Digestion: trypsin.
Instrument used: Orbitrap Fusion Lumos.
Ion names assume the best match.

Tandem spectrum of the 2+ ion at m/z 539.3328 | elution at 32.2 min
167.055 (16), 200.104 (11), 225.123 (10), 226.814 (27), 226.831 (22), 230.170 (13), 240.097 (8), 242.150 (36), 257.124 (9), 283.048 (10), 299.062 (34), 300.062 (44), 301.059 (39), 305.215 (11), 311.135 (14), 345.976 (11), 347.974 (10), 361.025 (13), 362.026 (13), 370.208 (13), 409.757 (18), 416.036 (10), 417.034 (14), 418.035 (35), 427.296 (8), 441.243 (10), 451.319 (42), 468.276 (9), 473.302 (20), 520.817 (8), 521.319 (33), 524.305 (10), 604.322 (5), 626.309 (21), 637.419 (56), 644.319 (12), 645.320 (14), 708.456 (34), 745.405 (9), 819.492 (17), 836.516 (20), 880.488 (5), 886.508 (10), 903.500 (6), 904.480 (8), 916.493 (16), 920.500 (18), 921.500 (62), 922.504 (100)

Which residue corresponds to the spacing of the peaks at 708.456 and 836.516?
The distance between the peaks is 128.060, which fits the residue mass of glutamine (Q), 128.059.

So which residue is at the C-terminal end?
K, lysine.

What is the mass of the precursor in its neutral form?
Mass (neutral) 1076.651 Da, computed as (m/z − 1.00728) × 2.

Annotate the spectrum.
451.319 → y1 +K[TMTpro]
637.419 → y3 +VS
708.456 → y4 +A
836.516 → y5 +Q
242.150 → b2 +LQ
370.208 → b3 +Q
441.243 → b4 +A
819.492 → y5-NH3
409.757 → y5-H2O(2+)
225.123 → b2-NH3
305.215 → cleaved tag

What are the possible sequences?
LQQAVSK[TMTpro]
Estimated confidence: fairly high, 90%

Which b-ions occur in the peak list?
b2, b3 and b4.

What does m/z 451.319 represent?
Identity of m/z 451.319: y1 - the last residue (K), charge 1+.

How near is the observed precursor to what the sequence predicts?
A theoretical m/z of 539.3330 puts the error at -0.4 ppm.

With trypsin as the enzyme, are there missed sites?
No missed cleavages.